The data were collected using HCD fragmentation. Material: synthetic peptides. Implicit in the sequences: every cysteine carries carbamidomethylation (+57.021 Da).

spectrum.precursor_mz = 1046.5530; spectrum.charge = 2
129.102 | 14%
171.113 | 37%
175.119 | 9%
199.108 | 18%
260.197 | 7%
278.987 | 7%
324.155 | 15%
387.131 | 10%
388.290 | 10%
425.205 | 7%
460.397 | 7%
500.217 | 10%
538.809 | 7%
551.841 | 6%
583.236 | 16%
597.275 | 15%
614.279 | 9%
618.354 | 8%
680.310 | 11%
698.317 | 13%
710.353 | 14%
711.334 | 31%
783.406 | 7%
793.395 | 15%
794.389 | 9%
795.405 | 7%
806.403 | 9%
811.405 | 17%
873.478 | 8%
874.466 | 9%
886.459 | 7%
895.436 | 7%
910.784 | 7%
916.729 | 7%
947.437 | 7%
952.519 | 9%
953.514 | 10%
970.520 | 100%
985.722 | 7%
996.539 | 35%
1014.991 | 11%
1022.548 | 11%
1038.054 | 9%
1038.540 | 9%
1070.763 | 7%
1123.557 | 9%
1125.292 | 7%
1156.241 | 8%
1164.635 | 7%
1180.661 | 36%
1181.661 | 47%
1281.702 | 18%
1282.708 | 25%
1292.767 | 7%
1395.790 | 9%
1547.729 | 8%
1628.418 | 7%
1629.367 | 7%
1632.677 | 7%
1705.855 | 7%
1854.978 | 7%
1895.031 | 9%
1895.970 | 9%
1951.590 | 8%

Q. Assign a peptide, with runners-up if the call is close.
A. TPPECLLTPLPPSADDKLK (99%)

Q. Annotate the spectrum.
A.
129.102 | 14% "y1-H2O"
171.113 | 37% "a2"
175.119 | 9% "?"
199.108 | 18% "b2"
260.197 | 7% "y2"
278.987 | 7% "?"
324.155 | 15% "internal PPE"
387.131 | 10% "internal PEC"
388.290 | 10% "y3"
425.205 | 7% "b4"
460.397 | 7% "?"
500.217 | 10% "internal PECL"
538.809 | 7% "?"
551.841 | 6% "?"
583.236 | 16% "internal PPSADD"
597.275 | 15% "internal PPECL"
614.279 | 9% "internal PSADDK"
618.354 | 8% "y5"
680.310 | 11% "b6-H2O"
698.317 | 13% "b6"
710.353 | 14% "internal PPECLL"
711.334 | 31% "?"
783.406 | 7% "a7"
793.395 | 15% "b7-H2O"
794.389 | 9% "?"
795.405 | 7% "?"
806.403 | 9% "?"
811.405 | 17% "b7"
873.478 | 8% "y8"
874.466 | 9% "?"
886.459 | 7% "?"
895.436 | 7% "?"
910.784 | 7% "?"
916.729 | 7% "?"
947.437 | 7% "?"
952.519 | 9% "y9-H2O"
953.514 | 10% "y9-H2O M+1"
970.520 | 100% "y9"
985.722 | 7% "?"
996.539 | 35% "?"
1014.991 | 11% "?"
1022.548 | 11% "?"
1038.054 | 9% "precursor-NH3++"
1038.540 | 9% "?"
1070.763 | 7% "?"
1123.557 | 9% "?"
1125.292 | 7% "?"
1156.241 | 8% "?"
1164.635 | 7% "?"
1180.661 | 36% "y11"
1181.661 | 47% "y11 M+1"
1281.702 | 18% "y12"
1282.708 | 25% "y12 M+1"
1292.767 | 7% "?"
1395.790 | 9% "?"
1547.729 | 8% "?"
1628.418 | 7% "?"
1629.367 | 7% "?"
1632.677 | 7% "?"
1705.855 | 7% "?"
1854.978 | 7% "?"
1895.031 | 9% "?"
1895.970 | 9% "?"
1951.590 | 8% "?"

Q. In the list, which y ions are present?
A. y2, y3, y5, y8, y9, y11 and y12.